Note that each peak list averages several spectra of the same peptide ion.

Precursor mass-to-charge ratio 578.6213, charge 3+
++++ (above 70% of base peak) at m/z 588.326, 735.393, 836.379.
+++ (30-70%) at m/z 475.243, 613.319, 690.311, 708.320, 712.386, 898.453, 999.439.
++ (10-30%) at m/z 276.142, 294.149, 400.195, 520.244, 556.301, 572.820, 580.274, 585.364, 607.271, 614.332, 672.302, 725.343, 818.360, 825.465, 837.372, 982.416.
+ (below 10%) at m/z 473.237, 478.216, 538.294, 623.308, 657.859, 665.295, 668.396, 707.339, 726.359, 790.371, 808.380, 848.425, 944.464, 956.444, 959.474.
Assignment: GVHPESTQYFLGAAEK
Match probability: 99%
Modified residues: none | Formula: C78H116N20O25 | Share of listed intensity explained: 65% | Cleavages seen: 8 of 15 | Protein's organism: Zea mays | Stretches of unproven order: G1-H3, P4-E5, G12-K16
Fragment assignments:
- y5, 475.243
- y6, 588.326
- y7, 735.393
- y8, 898.453
- b3, 294.149
- b5, 520.244
- b6, 607.271
- b7, 708.320
- b8, 836.379
- b9, 999.439
- b3-H2O, 276.142
- b7-H2O, 690.311
- b8-H2O, 818.360
- b9-NH3, 982.416
- a8, 808.380
- b8 iso1, 837.372

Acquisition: The biological source of the sample is Zea mays. Fragmentation was carried out by CID.